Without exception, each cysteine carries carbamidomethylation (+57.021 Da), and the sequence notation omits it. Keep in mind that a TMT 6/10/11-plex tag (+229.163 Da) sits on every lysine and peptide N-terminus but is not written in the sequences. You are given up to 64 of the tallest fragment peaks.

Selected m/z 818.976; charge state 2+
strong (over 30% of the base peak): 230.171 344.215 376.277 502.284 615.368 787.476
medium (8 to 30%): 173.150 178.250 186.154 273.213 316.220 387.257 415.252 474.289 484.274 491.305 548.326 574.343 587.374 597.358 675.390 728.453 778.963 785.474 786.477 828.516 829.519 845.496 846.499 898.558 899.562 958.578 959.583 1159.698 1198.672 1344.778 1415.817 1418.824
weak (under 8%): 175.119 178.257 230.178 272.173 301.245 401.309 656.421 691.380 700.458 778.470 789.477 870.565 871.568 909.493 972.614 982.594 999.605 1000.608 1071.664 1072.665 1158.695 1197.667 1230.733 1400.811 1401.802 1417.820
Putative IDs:
- NASLIGLTM(+15.99)DK - 99%
Modified residues: oxidation on M9; Calculated mass: 1635.9271 Da; Share of listed intensity explained: 61%; Source protein: Dihydropteroate synthase DHPS (Dhaf_2792, B8FX97); Taxon: Desulfitobacterium hafniense; Measured neutral mass: 1635.937 Da; Termini: one end was not made by the enzyme; Order not fixed by the main ion series: none
Fragment ions:
| m/z | ion |
|---|---|
| 376.28 | y1 |
| 491.31 | y2 |
| 909.49 | y6 |
| 344.22 | b1 |
| 415.25 | b2 |
| 502.28 | b3 |
| 615.37 | b4 |
| 728.45 | b5 |
| 785.47 | b6 |
| 898.56 | b7 |
| 999.61 | b8 |
| 574.34 | y3-CH4SO |
| 675.39 | y4-CH4SO |
| 845.50 | y6-CH4SO |
| 958.58 | y7-CH4SO |
| 1071.66 | y8-CH4SO |
| 1158.70 | y9-CH4SO |
| 484.27 | b3-H2O |
| 597.36 | b4-H2O |
| 1197.67 | b10-CH4SO |
| 316.22 | a1 |
| 387.26 | a2 |
| 474.29 | a3 |
| 587.37 | a4 |
| 700.46 | a5 |
| 870.57 | a7 |
| 230.17 | whole tag |
| 786.48 | b6 isotope |
| 846.50 | y6-CH4SO isotope |
| 1000.61 | b8 isotope |

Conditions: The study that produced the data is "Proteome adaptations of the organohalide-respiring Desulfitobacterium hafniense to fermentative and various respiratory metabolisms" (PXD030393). Taxonomy: Desulfitobacterium hafniense DCB-2. Desulfitobacterium hafniense strain DCB-2 was grown in six conditions (pyruvate fermentation and five respiratory combinations of electron donors: pyruvate, lactate, H2; and acceptors: fumarate, the organohalide 3-chloro-4-hydroxyphenylacetate) to identify proteins linked to each energy metabolism. Triplicate cultures (18 samples) were split over two TMT10plex sets with a pooled bridge channel, each set fractionated into 12 OFF-Gel fractions. Conditions of this sample: strain: DCB-2; material: cells; extract: OFF-Gel peptide fraction; fraction: 05. Proteolytic enzyme: trypsin. MS/MS on Orbitrap Fusion Lumos, fragmentation by HCD.